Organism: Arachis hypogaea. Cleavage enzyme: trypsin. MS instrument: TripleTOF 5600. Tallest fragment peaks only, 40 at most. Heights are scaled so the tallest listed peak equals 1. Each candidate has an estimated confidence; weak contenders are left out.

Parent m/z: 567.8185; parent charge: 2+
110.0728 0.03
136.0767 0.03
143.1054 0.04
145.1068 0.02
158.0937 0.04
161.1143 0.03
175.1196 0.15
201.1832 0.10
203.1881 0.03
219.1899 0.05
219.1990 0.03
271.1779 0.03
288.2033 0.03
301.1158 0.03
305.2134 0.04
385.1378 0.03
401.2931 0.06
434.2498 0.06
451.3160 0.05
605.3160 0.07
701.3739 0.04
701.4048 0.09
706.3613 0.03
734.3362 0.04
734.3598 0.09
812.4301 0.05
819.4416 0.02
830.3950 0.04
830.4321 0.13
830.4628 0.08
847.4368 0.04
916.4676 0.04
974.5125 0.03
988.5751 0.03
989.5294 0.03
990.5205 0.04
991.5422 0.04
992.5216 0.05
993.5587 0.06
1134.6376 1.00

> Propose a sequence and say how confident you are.
(+304.21)-EGNEIIR (near certain, 98%)

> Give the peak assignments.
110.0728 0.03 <?>
136.0767 0.03 <?>
143.1054 0.04 <?>
145.1068 0.02 <?>
158.0937 0.04 <y1-NH3>
161.1143 0.03 <?>
175.1196 0.15 <y1>
201.1832 0.10 <?>
203.1881 0.03 <?>
219.1899 0.05 <?>
219.1990 0.03 <?>
271.1779 0.03 <y2-NH3>
288.2033 0.03 <y2>
301.1158 0.03 <GNE internal>
305.2134 0.04 <tag ion>
385.1378 0.03 <?>
401.2931 0.06 <y3>
434.2498 0.06 <b1>
451.3160 0.05 <?>
605.3160 0.07 <b3>
701.3739 0.04 <?>
701.4048 0.09 <y6>
706.3613 0.03 <a4>
734.3362 0.04 <?>
734.3598 0.09 <b4>
812.4301 0.05 <?>
819.4416 0.02 <?>
830.3950 0.04 <?>
830.4321 0.13 <b5-NH3>
830.4628 0.08 <?>
847.4368 0.04 <b5>
916.4676 0.04 <?>
974.5125 0.03 <?>
988.5751 0.03 <?>
989.5294 0.03 <?>
990.5205 0.04 <?>
991.5422 0.04 <?>
992.5216 0.05 <?>
993.5587 0.06 <?>
1134.6376 1.00 <precursor>

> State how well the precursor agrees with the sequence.
Error in ppm: -10.8 (calculated m/z 567.8246).

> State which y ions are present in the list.
y1, y2, y3 and y6.